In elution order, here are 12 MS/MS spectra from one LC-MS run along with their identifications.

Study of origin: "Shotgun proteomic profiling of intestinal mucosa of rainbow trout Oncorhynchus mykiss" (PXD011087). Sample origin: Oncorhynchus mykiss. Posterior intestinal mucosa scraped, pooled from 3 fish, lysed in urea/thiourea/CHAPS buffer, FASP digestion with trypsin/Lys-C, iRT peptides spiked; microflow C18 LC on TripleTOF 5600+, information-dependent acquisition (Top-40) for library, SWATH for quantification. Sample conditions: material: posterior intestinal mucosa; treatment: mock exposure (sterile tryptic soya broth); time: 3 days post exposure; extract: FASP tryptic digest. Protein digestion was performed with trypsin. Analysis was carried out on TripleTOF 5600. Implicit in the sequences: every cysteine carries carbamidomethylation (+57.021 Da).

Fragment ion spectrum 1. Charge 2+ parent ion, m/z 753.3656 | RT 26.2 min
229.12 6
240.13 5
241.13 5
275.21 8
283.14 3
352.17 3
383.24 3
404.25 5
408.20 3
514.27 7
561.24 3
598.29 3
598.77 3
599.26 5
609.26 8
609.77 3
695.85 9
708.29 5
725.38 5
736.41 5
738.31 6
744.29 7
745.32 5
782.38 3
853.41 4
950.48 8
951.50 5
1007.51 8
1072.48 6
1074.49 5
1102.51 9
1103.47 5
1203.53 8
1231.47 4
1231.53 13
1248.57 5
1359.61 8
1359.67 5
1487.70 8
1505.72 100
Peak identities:
  275.21 y2
  404.25 y3
  695.85 y12++
  229.12 b2
  1231.53 b11
  1359.61 b12
  352.17 y6-H2O++
  1203.53 a11
Peptide: DLVGRDEMGEEKK
Posterior probability: 0.90
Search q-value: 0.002
Order not fixed by the main ion series: V3-E10

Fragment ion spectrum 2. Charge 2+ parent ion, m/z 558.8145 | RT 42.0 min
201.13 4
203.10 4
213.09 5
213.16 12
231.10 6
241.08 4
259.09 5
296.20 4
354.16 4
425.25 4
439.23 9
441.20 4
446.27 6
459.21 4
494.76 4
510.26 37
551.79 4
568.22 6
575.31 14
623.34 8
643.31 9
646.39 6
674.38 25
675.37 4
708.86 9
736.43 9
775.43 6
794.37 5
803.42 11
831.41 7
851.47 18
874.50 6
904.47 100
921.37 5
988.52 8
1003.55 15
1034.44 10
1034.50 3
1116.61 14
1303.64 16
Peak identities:
  446.27 y4
  575.31 y5
  674.38 y6
  803.42 y7
  904.47 y8
  1003.55 y9
  213.16 b2
  296.20 b3-H2O
  459.21 internal TEVE
Peptide: IVTEVETLGR
Posterior probability: 0.99
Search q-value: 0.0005
Order not fixed by the main ion series: T7-R10

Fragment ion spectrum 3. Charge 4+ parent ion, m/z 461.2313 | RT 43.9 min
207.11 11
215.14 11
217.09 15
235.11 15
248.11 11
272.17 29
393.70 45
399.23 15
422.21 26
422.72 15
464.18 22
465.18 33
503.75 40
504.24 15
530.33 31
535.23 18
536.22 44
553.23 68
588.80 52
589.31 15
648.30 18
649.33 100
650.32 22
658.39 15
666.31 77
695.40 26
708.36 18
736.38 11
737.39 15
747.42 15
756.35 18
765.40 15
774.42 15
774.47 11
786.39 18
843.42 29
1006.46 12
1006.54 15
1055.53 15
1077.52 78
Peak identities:
  649.33 y6
  786.39 y7
  393.70 y7++
  843.42 y8
  422.21 y8++
  503.75 y9++
  1077.52 y10
  588.80 y11++
  553.23 b5
  666.31 b6
  765.40 b7
  248.11 b2-H2O
  464.18 b4-H2O
  535.23 b5-H2O
  536.22 b5-NH3
  648.30 b6-H2O
  737.39 a7
Peptide: QHTDALVAYGHGGNVFR
Posterior probability: 0.90
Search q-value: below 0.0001
Order not fixed by the main ion series: Q1-A5, G12-R17

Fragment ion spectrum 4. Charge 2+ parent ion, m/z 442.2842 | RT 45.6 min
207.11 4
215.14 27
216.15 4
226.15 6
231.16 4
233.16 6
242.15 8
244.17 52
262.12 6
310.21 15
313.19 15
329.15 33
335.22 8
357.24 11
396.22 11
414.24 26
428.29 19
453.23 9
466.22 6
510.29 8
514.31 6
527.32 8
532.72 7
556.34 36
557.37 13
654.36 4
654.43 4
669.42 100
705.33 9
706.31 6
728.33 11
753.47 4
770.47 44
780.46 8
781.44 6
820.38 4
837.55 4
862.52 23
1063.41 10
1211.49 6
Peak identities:
  244.17 y2
  357.24 y3
  428.29 y4
  556.34 y5
  669.42 y6
  335.22 y6++
  770.47 y7
  215.14 b2
  527.32 b5
  753.47 y7-NH3
  310.21 b3-H2O
  510.29 b5-NH3
  414.24 internal TIQA
Peptide: LTIQALPK
Posterior probability: 0.99
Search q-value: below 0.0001
Order not fixed by the main ion series: P7-K8

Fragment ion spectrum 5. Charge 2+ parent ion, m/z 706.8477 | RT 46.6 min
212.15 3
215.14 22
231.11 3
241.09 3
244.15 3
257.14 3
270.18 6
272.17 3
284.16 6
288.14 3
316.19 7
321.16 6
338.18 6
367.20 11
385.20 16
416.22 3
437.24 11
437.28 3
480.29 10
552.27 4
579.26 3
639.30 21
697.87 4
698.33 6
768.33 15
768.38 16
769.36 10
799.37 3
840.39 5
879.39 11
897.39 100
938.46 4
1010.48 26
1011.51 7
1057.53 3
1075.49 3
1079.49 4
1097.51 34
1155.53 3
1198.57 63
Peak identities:
  338.18 y2
  552.27 y4
  639.30 y5
  897.39 y7
  1010.48 y8
  1097.51 y9
  1198.57 y10
  215.14 b2
  316.19 b3
  321.16 y2-NH3
  879.39 y7-H2O
  1079.49 y9-H2O
  385.20 b4-H2O
  698.33 p-NH3++
Peptide: TLTSIEESDVYR
Posterior probability: 0.99
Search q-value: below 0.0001
Order not fixed by the main ion series: T1-L2, D9-V10, Y11-R12

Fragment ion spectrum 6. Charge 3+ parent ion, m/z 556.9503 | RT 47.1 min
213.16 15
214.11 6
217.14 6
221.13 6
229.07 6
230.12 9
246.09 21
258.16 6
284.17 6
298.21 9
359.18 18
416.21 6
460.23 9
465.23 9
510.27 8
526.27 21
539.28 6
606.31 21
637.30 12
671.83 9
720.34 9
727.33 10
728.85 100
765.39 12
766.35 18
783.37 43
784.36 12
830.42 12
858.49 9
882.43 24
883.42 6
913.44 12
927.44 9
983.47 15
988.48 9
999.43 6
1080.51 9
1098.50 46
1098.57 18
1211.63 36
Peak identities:
  284.17 y2
  526.27 y4
  783.37 y6
  882.43 y7
  983.47 y8
  1098.50 y9
  606.31 y10++
  671.83 y11++
  728.85 y12++
  213.16 b2
  637.30 y5-H2O
  766.35 y6-NH3
  1080.51 y9-H2O
  720.34 y12-NH3++
  246.09 internal NM
Peptide: LVNMLDTVQENQHK
Posterior probability: 0.99
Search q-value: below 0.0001
Order not fixed by the main ion series: L1-V2, Q9-E10, N11-Q12, H13-K14

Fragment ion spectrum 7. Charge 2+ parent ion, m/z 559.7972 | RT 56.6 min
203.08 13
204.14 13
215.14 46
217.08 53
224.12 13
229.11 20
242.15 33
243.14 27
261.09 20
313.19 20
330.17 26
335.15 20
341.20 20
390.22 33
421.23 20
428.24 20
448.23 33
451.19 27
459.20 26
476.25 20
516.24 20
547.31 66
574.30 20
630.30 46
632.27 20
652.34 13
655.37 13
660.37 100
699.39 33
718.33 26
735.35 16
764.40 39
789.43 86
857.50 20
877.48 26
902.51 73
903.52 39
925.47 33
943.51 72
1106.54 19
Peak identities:
  335.15 y2
  448.23 y3
  547.31 y4
  660.37 y5
  789.43 y6
  902.51 y7
  217.08 b2
  330.17 b3
  459.20 b4
Peptide: SELEIVLCR
Posterior probability: 0.99
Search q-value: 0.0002
Order not fixed by the main ion series: S1-E2, C8-R9

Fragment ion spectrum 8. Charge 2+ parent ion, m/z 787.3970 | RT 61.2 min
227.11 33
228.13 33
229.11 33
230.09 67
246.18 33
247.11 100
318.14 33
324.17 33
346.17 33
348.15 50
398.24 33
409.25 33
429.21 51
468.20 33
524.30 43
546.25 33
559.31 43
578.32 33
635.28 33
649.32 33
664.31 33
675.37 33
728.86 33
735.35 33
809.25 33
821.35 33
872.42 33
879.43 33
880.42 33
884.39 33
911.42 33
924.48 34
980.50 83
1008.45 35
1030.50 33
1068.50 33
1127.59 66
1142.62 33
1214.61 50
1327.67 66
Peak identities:
  246.18 y2
  409.25 y3
  980.50 y8
  1127.59 y9
  1214.61 y10
  1327.67 y11
  247.11 b2
  728.86 y12-H2O++
  429.21 b4-H2O
Peptide: VM(+15.99)LSFTENINYVK
Posterior probability: 0.99
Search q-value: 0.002
Order not fixed by the main ion series: V1-M2, T6-N10, V12-K13

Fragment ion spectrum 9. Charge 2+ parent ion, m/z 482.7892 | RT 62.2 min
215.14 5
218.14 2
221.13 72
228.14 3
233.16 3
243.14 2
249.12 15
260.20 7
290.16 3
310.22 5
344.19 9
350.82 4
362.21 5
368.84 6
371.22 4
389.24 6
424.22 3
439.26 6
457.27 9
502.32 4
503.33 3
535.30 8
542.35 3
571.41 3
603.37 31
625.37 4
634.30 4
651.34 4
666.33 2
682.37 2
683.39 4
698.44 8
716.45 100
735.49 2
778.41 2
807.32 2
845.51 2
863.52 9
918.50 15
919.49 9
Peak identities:
  260.20 y2
  389.24 y3
  502.32 y4
  603.37 y5
  716.45 y6
  863.52 y7
  249.12 b2
  362.21 b3
  371.22 y3-H2O
  698.44 y6-H2O
  845.51 y7-H2O
  344.19 b3-H2O
  221.13 a2
Peptide: TFLTIEIK
Posterior probability: 0.99
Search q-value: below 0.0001
Order not fixed by the main ion series: I7-K8

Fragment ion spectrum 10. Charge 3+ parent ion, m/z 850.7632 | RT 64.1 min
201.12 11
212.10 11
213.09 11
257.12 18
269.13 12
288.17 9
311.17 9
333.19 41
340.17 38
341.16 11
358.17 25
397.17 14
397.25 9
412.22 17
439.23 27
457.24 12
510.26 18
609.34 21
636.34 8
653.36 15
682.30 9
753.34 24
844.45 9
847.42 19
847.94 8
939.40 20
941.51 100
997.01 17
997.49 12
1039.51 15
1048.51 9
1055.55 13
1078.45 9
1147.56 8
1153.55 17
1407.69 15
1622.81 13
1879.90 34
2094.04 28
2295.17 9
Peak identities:
  333.19 y2
  844.45 y7
  941.51 y8
  1055.55 y9
  1407.69 y13
  1622.81 y16
  847.42 y17++
  1879.90 y18
  997.01 y19++
  2094.04 y20
  1147.56 y22++
  257.12 b3
  358.17 b4
  457.24 b5
  340.17 b4-H2O
  439.23 b5-H2O
  653.36 b7-H2O
  201.12 internal TV
  212.10 internal NP
  397.17 internal PPSD
  510.26 internal PPSDL
Peptide: AGQTVTIWASGAGGTHNPPSDLVWK
Posterior probability: 0.99
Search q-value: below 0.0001
Order not fixed by the main ion series: A1-Q3, S10-A12, G13-H16, P19-V23, W24-K25

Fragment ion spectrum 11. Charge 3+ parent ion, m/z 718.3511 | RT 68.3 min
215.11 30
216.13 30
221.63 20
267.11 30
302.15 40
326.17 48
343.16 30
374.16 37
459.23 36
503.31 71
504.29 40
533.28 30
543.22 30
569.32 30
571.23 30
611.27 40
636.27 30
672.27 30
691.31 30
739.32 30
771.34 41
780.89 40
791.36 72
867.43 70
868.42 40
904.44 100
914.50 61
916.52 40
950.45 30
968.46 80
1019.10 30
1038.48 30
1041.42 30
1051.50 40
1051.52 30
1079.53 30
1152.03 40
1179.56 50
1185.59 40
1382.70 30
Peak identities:
  867.43 y8
  968.46 y9
  1382.70 y13
  343.16 b4
  672.27 b7
  771.34 b8
  868.42 b9
  1185.59 b12
  950.45 y9-H2O
Peptide: AAEAVDDVPFGITSNDAVFSK
Posterior probability: 0.90
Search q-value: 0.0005
Order not fixed by the main ion series: A1-A4, V5-D7, F10-I12, S14-K21

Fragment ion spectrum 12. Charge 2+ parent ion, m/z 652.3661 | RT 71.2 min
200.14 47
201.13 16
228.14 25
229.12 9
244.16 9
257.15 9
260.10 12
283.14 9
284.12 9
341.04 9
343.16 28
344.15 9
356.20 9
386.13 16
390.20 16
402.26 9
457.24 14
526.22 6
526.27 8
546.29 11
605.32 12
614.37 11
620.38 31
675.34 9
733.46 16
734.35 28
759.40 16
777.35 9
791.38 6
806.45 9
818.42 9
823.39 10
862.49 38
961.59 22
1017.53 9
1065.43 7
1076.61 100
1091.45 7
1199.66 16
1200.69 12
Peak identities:
  620.38 y6
  733.46 y7
  862.49 y8
  1076.61 y10
  228.14 b2
  343.16 b3
  200.14 a2
  229.12 internal ID
  344.15 internal DVE
  390.20 internal EIF
Peptide: NIDVEIFAVGVK
Posterior probability: 0.90
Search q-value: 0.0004
Order not fixed by the main ion series: N1-I2, F7-K12